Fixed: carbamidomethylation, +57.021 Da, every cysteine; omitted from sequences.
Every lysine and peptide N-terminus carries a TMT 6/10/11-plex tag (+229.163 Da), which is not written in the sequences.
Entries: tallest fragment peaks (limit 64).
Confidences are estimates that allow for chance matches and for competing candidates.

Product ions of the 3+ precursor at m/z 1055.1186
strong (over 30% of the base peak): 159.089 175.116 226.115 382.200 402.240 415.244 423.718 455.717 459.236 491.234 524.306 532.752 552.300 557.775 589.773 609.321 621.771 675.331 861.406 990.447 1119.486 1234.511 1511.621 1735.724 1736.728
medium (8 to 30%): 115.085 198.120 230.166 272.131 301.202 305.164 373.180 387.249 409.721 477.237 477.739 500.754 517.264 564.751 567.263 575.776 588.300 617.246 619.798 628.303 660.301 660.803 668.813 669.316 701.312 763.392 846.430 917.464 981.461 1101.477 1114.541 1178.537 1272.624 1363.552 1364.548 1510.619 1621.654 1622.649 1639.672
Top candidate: ANHGPGM(ox)AM(ox)NWPQFEDEEWSADLNR
Estimated probability: 0.99
Modifications: oxidation on M7 and oxidation on M9; Elemental formula: C133[13C]4H196N37[15N]O45S2; Calculated monoisotopic mass: 3162.3763 Da; Explained intensity: 77%; Bonds covered: 21 of 24; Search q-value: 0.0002; Protein match: Protein kinase C and casein kinase substrate in neurons 2 (Pacsin2, A0A338P6P7); Protein positions: 21-45; Measured neutral mass: 3162.334 Da
Assignments: 175.116 (y1 +R); 402.240 (y3 +LN); 517.264 (y4 +D); 588.300 (y5 +A); 675.331 (y6 +S); 861.406 (y7 +W); 990.447 (y8 +E); 1119.486 (y9 +E); 1234.511 (y10 +D); 1363.552 (y11 +E); 1510.619 (y12 +F); 1735.724 (y14 +PQ); 301.202 (b1 +A); 415.244 (b2 +N); 552.300 (b3 +H); 609.321 (b4 +G); 305.164 (b4++); 763.392 (b6 +PG); 382.200 (b6++); 455.717 (b7++ +M(ox)); 981.461 (b8 +A); 491.234 (b8++); 564.751 (b9++ +M(ox)); 621.771 (b10++ +N); 272.131 (y2-NH3); 1101.477 (y9-H2O); 1621.654 (y13-NH3); 846.430 (b7-CH4SO); 917.464 (b8-CH4SO); 1178.537 (b10-CH4SO); 387.249 (a2); 524.306 (a3); 198.120 (internal-PQ-CO); 226.115 (internal-PQ); 373.180 (internal-PQF); 617.246 (internal-PQFED); 159.089 (Imm-W); 230.166 (cleaved tag); 1364.548 (y11 13C); 1511.621 (y12 13C); 1622.649 (y13-NH3 13C); 1736.728 (y14 13C)

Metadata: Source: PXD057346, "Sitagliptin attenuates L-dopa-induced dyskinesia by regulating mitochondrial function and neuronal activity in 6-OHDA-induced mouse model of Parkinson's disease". Organism(s): Mus musculus. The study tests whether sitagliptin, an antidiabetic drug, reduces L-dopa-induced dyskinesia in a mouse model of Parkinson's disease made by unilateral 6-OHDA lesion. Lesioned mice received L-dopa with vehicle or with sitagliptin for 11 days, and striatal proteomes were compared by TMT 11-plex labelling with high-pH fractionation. Experimental condition: run type: fraction series; material: striatum; mixed conditions: vehicle + L-dopa and sitagliptin + L-dopa; fraction: fraction 05. The digestion used trypsin. Measured on Orbitrap Exploris 240 (HCD).